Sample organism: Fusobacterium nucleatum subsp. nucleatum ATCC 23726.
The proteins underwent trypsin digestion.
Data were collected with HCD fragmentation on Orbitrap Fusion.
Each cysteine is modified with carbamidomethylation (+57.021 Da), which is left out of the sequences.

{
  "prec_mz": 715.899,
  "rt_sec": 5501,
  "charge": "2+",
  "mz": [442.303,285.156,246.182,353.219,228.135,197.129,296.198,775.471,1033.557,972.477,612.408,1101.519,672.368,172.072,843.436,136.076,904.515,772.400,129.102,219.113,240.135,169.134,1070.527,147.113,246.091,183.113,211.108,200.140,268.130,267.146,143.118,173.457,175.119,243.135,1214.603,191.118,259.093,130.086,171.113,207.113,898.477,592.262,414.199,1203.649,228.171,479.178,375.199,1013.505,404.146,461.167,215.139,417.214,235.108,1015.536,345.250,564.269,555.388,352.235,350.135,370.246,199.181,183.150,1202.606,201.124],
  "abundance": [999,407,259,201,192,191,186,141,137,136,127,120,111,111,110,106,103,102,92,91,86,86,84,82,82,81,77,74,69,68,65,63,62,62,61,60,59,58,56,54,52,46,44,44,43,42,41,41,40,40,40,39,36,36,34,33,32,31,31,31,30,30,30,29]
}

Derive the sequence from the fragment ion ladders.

A neutral mass of 1429.783 Da follows from the precursor at m/z 715.899 with charge 2+.

Starting from water plus a proton (19.018), the y series reads from the C-terminus:
y1 147.113: +128.095 = K
y2 246.182: +99.069 = V
y3 345.250: +99.068 = V
y4 442.303: +97.053 = P
y5 555.388: +113.085 = L/I
y6 612.408: +57.020 = G
y7 775.471: +163.063 = Y
y8 904.515: +129.044 = E
y9 1033.557: +129.042 = E
MH+ exceeds the last y ion by 397.23, corresponding to a stretch that the mass alone does not identify

b series read N-terminus first; origin at a proton (1.007):
b2 228.135: +227.128 = a mass that would fit A + R, or L/I + N, or Q + V
b3 285.156: +57.021 = G

From b 285.156, y 1033.557 and the neutral mass: 113.09 = L/I

Result: [227.128 Da]GLEEYGLPVVK, incomplete where a mass is shown. Mass does not tell L from I, so L stands for either.

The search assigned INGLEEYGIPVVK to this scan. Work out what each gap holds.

- IN: calculated 227.127, observed 227.128
Calculated mass 1429.782 Da; observed 1429.783 Da.

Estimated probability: 99%
Fragment assignments: 147.113: y1, 246.182: y2, 345.250: y3, 442.303: y4, 555.388: y5, 612.408: y6, 775.471: y7, 904.515: y8, 1033.557: y9, 228.135: b2, 285.156: b3, 129.102: y1-H2O, 130.086: y1-NH3, 228.171: y2-H2O, 211.108: b2-NH3, 267.146: b3-H2O, 268.130: b3-NH3, 200.140: a2, 143.118: int(GL-CO), 169.134: int(PV-CO), 171.113: int(GL), 172.072: int(NG), 197.129: int(PV), 215.139: int(LE-CO), 243.135: int(LE), 259.093: int(EE), 296.198: int(PVV), 350.135: int(EYG), 414.199: int(NGLE), 479.178: int(EEYG), 136.076: Imm-Y
Probably mixed in: FALEEAGYIYTR, charge 2, m/z 716.86; its peaks: 175.119: y1, 219.113: b2, 772.400: y6, 843.436: y7, 972.477: y8, 1101.519: y9, 1214.603: y10